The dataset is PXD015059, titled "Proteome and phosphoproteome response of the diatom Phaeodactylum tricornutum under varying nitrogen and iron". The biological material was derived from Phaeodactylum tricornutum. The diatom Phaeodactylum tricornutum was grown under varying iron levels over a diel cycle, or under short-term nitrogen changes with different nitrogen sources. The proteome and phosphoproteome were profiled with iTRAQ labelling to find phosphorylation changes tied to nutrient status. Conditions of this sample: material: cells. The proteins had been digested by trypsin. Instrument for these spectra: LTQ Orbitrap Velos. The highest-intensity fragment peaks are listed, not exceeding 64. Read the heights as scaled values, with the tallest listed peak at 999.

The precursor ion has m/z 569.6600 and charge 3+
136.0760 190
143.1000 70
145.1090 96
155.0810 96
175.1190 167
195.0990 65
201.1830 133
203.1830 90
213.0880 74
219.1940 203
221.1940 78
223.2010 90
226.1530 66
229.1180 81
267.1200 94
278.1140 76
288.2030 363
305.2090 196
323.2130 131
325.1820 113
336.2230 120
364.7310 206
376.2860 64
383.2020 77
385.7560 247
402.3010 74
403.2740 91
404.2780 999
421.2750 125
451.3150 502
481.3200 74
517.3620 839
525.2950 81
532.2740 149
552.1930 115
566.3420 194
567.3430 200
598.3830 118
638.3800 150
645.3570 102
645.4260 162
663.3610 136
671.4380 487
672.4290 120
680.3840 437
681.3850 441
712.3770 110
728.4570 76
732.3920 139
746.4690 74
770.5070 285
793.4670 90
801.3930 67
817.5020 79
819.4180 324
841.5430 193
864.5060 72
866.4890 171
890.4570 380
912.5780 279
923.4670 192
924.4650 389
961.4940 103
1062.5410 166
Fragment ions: 175.1190 is y1+ +R, 288.2030 is y2+ +L, 532.2740 is y4+ +ED, 645.3570 is y5+ +I, 732.3920 is y6+ +S, 819.4180 is y7+ +S, 890.4570 is y8+ +A, 961.4940 is y9+ +A, 1062.5410 is y10+ +T, 404.2780 is b1+ +[iTRAQ8plex]-V, 517.3620 is b2+ +L, 645.4260 is b3+ +Q, 746.4690 is b4+ +T, 817.5020 is b5+ +A, 728.4570 is b4-H2O+, 376.2860 is a1+
Best match: [iTRAQ8plex]-VLQTAASSIEDLR
Confidence in the match: 99%
Elemental formula: C66[13C]7H127N20[15N]O25; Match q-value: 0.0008; Source protein: Uncharacterized protein (PTTT1_LOCUS23525, A0A8J9X434); Precursor neutral mass: 1705.958 Da; Residues the ladder does not order: E10-D11